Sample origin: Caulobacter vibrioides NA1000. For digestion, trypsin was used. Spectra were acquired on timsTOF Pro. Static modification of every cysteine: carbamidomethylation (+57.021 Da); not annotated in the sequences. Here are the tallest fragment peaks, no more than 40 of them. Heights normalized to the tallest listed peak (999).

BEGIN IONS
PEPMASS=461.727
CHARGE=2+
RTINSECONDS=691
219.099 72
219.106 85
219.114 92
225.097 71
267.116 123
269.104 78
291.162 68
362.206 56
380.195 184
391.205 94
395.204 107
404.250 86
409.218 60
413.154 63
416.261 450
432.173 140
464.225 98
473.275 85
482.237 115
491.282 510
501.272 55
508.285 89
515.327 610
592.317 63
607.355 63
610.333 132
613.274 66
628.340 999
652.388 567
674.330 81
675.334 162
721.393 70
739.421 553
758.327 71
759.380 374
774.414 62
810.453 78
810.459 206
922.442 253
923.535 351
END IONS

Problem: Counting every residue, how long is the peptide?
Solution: 8 residues in total.

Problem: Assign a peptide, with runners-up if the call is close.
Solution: YMHSLGSK
Certainty: 0.99

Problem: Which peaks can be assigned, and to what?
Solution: 628.340 = y6; 491.282 = y5; 759.380 = y7; 922.442 = p; 380.195 = y7 2+; 432.173 = b3; 610.333 = y6-H2O; 267.116 = a2; 395.204 = int HSLG; 404.250 = y4; 473.275 = y5-H2O; 758.327 = b7-H2O; 291.162 = y3

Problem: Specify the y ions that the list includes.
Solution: y3, y4, y5, y6 and y7.

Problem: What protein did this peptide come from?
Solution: Cytochrome c2 (CCNA_03030, A0A0H3CC26), residues 167 to 174.